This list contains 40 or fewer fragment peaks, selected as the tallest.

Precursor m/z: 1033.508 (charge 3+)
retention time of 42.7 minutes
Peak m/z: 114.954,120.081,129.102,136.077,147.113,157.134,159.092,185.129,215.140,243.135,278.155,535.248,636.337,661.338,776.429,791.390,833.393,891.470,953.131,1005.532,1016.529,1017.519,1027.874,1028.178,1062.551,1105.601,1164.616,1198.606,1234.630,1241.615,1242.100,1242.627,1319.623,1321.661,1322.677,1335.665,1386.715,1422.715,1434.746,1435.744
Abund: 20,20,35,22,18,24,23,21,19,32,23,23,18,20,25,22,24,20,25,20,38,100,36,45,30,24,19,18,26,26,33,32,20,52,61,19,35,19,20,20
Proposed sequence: LETSWSNKNEEFAQLSETLDKLQEMK
ID confidence: highly likely, 90%
Modifications: none | Intensity explained: 38% | Backbone bonds with an ion: 11 of 25 | Taxon: Cellulophaga lytica | Order not shown by the fragments: L1-E2, T3-W5, S6-Q14, T18-L19, K21-L22, Q23-E24
Assigned peaks: imm(F) at 120.08, y1-H2O at 129.10, y1 at 147.11, imm(W) at 159.09, a2 at 215.14, b2 at 243.14, y2 at 278.16, y4 at 535.25, y11 2+ at 661.34, y6 at 776.43, y7 at 891.47, y9 at 1105.60, y10 at 1234.63, y21 2+ at 1241.62, y11 at 1321.66, y12 at 1434.75, y12 iso1 at 1435.74

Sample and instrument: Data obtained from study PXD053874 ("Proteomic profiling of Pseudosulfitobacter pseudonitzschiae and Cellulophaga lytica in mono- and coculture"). The study's record names Cellulophaga lytica and Pseudosulfitobacter pseudonitzschiae. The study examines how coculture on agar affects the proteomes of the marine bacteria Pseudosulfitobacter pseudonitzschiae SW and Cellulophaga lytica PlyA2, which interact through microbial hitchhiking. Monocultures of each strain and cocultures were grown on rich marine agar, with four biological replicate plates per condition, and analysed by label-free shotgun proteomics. Recorded for this sample: material: cells from agar colonies; medium: RMAR agar (1.2% agar). Protein cleavage by trypsin. The fragmentation method was HCD, and the measurements were made on Orbitrap Exploris 480.